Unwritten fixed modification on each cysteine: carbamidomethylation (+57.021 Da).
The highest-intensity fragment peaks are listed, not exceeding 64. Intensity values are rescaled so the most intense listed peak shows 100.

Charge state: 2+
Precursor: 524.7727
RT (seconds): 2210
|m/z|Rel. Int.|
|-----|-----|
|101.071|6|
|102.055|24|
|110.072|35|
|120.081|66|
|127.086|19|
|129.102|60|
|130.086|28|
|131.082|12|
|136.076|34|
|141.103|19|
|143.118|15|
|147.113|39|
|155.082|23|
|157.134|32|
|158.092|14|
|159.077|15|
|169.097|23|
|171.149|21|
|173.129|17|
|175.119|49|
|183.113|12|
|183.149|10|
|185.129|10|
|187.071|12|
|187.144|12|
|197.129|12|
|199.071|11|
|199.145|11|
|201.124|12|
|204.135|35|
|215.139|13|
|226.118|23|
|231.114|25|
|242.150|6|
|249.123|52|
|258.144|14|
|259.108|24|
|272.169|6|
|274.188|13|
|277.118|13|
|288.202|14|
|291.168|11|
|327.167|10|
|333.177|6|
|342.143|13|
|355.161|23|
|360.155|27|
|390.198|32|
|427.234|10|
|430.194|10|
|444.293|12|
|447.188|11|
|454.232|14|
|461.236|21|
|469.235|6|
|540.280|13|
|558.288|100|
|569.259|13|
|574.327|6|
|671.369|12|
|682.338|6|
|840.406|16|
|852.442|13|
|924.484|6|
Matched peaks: 147.113: y1 +K, 204.135: y2 +G, 333.177: y3 +E, 390.198: y4 +G, 461.236: y5 +A, 558.288: y6 +P, 671.369: y7 +L, 277.118: b2 +EF, 129.102: y1-H2O, 130.086: y1-NH3, 540.280: y6-H2O, 259.108: b2-H2O, 360.155: b3-H2O, 102.055: a1, 249.123: a2, 226.118: int PAG, 355.161: int PAGE, 120.081: immonium F
Match: EFTLPAGEGK
Match confidence: 0.90
Molecular formula: C47H73N11O16
Theoretical neutral mass: 1047.5237 Da
Precursor mass error: +6.8 ppm
Share of listed intensity explained: 47%
Backbone bonds with an ion: 8 of 9
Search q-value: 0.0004
Observed mass: 1047.531 Da
Order not shown by the fragments: E1-F2

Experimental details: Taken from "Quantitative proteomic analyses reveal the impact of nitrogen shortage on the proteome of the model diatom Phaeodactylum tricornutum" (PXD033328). Sample organism: Phaeodactylum tricornutum. Proteins were digested with trypsin. The mass spectrometer used was Q Exactive HF, with HCD as the fragmentation method.